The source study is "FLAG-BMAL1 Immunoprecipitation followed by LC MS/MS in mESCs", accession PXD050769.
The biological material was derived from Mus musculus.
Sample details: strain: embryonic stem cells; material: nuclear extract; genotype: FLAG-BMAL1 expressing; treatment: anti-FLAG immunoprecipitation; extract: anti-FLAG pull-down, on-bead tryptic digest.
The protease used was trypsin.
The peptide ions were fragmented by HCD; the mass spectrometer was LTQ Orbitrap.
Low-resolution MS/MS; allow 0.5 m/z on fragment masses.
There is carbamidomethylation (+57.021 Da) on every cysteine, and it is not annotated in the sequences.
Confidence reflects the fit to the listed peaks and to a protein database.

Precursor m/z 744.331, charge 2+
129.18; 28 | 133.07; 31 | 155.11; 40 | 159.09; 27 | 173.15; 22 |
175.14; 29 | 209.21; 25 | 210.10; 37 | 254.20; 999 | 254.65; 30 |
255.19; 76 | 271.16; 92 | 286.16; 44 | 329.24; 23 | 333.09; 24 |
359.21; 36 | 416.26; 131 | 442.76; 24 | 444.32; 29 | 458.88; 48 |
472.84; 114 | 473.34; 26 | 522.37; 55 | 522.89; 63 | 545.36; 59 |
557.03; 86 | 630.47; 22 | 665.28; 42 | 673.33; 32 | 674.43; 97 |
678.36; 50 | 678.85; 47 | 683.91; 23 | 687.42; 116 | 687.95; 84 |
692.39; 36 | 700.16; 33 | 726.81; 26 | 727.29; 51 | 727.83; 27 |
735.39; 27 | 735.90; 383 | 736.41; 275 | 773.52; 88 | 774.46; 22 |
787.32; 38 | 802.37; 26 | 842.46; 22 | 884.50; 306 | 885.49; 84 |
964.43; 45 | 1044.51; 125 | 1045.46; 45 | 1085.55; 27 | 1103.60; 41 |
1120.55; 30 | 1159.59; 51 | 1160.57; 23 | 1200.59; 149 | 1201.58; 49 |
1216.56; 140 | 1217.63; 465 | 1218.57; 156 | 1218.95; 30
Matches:
* ASLGDCPNQEGPSR (confidence 0.99)
Modifications: only the fixed ones; Formula: C58H94N20O24S; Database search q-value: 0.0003; Observed mass: 1486.647 Da; Residues whose order the peaks leave open: A1-S2, P7-Q9, P12-S13
Annotation:
159.09	b2
175.14	y1
254.20	b3-H2O
329.24	b4
359.21	y3
416.26	y4
442.76	y8++
444.32	b5
522.89	y9++
545.36	y5
735.39	prec-H2O++
884.50	y8
885.49	y8 isotope
1044.51	y9
1045.46	y9 isotope
1159.59	y10
1160.57	y10 isotope
1216.56	y11